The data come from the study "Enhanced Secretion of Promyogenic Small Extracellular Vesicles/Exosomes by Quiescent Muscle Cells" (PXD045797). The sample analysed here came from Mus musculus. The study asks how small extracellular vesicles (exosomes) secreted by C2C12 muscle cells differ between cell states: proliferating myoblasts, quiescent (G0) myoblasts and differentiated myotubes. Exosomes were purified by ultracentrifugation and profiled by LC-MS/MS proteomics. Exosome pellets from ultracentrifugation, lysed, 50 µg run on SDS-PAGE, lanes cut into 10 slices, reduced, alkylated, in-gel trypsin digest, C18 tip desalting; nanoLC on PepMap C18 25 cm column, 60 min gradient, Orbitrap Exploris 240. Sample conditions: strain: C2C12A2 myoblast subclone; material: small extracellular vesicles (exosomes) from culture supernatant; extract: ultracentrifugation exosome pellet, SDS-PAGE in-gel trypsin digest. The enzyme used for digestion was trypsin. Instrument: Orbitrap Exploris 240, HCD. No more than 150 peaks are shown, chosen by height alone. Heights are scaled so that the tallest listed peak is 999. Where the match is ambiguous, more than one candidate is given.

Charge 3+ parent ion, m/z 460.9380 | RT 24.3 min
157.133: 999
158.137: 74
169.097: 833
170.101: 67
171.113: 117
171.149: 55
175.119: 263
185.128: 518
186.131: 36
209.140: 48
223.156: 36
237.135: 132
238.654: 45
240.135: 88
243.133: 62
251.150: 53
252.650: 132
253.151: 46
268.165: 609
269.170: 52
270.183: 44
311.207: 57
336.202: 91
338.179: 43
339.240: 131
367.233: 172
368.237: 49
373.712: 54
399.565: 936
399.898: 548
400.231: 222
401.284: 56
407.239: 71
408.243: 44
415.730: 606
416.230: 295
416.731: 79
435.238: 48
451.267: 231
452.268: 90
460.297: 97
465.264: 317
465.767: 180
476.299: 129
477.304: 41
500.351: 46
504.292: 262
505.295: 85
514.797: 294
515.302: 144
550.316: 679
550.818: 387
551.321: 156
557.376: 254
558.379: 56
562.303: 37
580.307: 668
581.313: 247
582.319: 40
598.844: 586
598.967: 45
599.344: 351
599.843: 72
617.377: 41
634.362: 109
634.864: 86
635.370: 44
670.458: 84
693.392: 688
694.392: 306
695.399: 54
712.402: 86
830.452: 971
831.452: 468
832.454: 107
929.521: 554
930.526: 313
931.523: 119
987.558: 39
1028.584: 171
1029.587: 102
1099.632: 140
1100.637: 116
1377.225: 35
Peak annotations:
* 175.119 = y1
* 338.179 = y2
* 451.267 = y3
* 580.307 = y4
* 693.392 = y5
* 830.452 = y6
* 415.730 = y6++
* 929.521 = y7
* 465.264 = y7++
* 1028.584 = y8
* 514.797 = y8++
* 1099.632 = y9
* 550.316 = y9++
* 598.844 = y10++
* 399.565 = y10+++
* 634.362 = y11++
* 185.128 = b2
* 562.303 = y4-H2O
* 157.133 = a2
* 169.097 = int. AP
* 171.113 = int. AV
* 209.140 = int. VH-CO
* 223.156 = int. HI-CO
* 237.135 = int. VH
* 240.135 = int. APA
* 243.133 = int. IE
* 251.150 = int. HI
* 268.165 = int. PAV
* 270.183 = int. AVV
* 336.202 = int. VVH
* 367.233 = int. PAVV
* 407.239 = int. AVVH
* 504.292 = int. PAVVH
* 617.377 = int. PAVVHI
* 158.137 = a2 iso1
* 170.101 = int. AP iso1
* 186.131 = b2 iso1
* 269.170 = int. PAV iso1
* 368.237 = int. PAVV iso1
* 399.898 = y10+++ iso1
* 400.231 = y10+++ iso2
* 416.230 = y6++ iso1
* 416.731 = y6++ iso2
* 452.268 = y3 iso1
* 465.767 = y7++ iso1
* 505.295 = int. PAVVH iso1
* 515.302 = y8++ iso1
* 550.818 = y9++ iso1
* 551.321 = y9++ iso2
* 581.313 = y4 iso1
* 582.319 = y4 iso2
* 599.344 = y10++ iso1
* 599.843 = y10++ iso2
* 634.864 = y11++ iso1
* 635.370 = y11++ iso2
* 694.392 = y5 iso1
* 695.399 = y5 iso2
* 831.452 = y6 iso1
* 832.454 = y6 iso2
* 930.526 = y7 iso1
* 931.523 = y7 iso2
* 1029.587 = y8 iso1
* 1100.637 = y9 iso1
Sequence: IAPAVVHIELYR
P(correct): 99%
Could also be: none found
Mods: none; Precursor error: -0.3 ppm; Source protein: Serine protease HTRA1 (Htra1, Q9R118); Protein positions: 179-190; Protein's organism: Mus musculus; Neutral mass: 1379.792 Da